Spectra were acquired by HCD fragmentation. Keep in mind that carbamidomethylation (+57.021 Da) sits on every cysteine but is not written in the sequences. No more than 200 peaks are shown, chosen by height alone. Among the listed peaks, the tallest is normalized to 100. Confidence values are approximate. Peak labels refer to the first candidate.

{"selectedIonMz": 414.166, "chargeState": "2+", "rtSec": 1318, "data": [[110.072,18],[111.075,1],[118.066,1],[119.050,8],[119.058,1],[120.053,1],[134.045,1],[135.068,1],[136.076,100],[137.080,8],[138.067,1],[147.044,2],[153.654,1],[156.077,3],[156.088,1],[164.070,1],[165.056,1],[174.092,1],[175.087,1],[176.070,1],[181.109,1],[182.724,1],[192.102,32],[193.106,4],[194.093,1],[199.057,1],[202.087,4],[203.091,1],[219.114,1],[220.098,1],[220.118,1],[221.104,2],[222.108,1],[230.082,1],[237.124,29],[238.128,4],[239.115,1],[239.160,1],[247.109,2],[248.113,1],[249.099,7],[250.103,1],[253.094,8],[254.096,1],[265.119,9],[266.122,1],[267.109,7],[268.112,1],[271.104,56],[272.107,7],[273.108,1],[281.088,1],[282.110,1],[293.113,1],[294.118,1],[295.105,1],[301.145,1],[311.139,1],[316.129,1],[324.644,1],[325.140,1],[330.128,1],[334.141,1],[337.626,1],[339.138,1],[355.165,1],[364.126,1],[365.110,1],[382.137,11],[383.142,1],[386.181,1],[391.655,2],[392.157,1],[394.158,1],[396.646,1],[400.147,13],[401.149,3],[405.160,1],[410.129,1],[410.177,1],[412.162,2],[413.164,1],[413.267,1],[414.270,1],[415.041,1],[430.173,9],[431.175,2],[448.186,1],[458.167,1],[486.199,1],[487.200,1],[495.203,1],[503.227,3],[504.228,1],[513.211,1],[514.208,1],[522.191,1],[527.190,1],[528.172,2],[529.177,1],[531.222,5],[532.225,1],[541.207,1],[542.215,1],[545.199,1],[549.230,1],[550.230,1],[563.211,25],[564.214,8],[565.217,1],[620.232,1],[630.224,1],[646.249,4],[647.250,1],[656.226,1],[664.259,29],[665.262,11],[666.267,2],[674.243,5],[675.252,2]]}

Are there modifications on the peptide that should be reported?
No reportable modification.

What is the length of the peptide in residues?
The peptide has 6 residues.

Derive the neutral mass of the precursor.
Evaluating 2 × (m/z − 1.00728) gives 826.317 Da.

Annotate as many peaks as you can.
ion	m/z
y1 +D	134.045
y2 +H	271.104
y3 +E	400.147
y4 +Y	563.211
y4²⁺	282.110
y5 +T	664.259
b2 +YT	265.119
y2-H2O	253.094
y3-H2O	382.137
y4-H2O	545.199
y5-H2O	646.249
b2-H2O	247.109
b3-H2O	410.177
a2	237.124
p-H2O²⁺	405.160
internal EH-CO	239.115
internal EH-H2O	249.099
internal EH	267.109
internal YE	293.113
internal YEH-H2O	412.162
internal YEH	430.173
internal TYEH	531.222
imm(H)	110.072
imm(Y)	136.076
imm(H) M+1	111.075
imm(Y) M+1	137.080
a2 M+1	238.128
b2-H2O M+1	248.113
internal EH-H2O M+1	250.103
y2-H2O M+1	254.096
b2 M+1	266.122
internal EH M+1	268.112
y2 M+1	272.107
y2 M+2	273.108
internal YE M+1	294.118
y3-H2O M+1	383.142
y3 M+1	401.149
internal YEH-H2O M+1	413.164
internal YEH M+1	431.175
internal TYEH M+1	532.225
y4 M+1	564.214
y4 M+2	565.217
y5-H2O M+1	647.250
y5 M+1	665.262
y5 M+2	666.267

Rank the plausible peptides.
YTYEHD [0.95]

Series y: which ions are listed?
y1, y2, y3, y4 and y5.

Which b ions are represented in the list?
b2.

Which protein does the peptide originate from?
Signal transducer and activator of transcription 1-alpha/beta (STAT1, P42224), residues 287 to 292.

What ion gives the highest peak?
At m/z 136.076 the ion is imm(Y), which denotes the immonium ion of tyrosine.